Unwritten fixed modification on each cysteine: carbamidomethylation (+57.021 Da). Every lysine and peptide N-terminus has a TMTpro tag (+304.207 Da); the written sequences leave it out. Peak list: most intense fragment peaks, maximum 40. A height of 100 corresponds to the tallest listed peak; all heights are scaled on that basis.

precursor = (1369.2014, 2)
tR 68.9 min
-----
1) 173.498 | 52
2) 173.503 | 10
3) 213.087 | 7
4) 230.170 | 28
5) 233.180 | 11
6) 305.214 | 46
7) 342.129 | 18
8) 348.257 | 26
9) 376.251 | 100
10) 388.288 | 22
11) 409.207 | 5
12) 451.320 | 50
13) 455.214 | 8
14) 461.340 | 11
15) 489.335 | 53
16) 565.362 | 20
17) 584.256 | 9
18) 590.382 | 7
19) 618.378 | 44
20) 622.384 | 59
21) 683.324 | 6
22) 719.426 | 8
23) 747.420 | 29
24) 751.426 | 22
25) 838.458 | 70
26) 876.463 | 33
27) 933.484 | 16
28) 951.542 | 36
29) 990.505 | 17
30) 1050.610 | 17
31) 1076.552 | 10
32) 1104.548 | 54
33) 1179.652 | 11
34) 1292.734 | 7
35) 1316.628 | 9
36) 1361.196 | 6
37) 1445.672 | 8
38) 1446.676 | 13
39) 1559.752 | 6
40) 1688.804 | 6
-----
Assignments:
451.32 → y1
565.36 → y2
622.38 → y3
751.43 → y4
838.46 → y5
951.54 → y6
1050.61 → y7
1179.65 → y8
1292.73 → y9
376.25 → b1
489.34 → b2
618.38 → b3
747.42 → b4
876.46 → b5
933.48 → b6
990.51 → b7
1104.55 → b8
1316.63 → b10
1445.67 → b11
348.26 → a1
461.34 → a2
590.38 → a3
719.43 → a4
1076.55 → a8
213.09 → internal PD
342.13 → internal PDE
455.21 → internal PDEI
584.26 → internal PDEIE
683.32 → internal PDEIEV
305.21 → tag ion
1446.68 → b11 iso1
Candidate peptides:
1. AIEEEGGNPDEIEVISEGNK | 0.99
Elemental formula: C104[13C]14H191N25[15N]4O44
Monoisotopic mass: 2736.3951 Da
Precursor error: -2.5 ppm
Bonds covered: 18 of 19
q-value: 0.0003
Species: Rattus norvegicus
Precursor neutral mass: 2736.388 Da

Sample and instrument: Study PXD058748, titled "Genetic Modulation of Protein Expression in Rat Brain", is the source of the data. In terms of species, the sample is from Rattus norvegicus. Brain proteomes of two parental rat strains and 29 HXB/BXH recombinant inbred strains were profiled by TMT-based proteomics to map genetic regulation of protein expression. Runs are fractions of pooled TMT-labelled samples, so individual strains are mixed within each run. Sample details: material: whole brain. The proteins underwent trypsin digestion. Spectra from Orbitrap Fusion, fragmentation method HCD.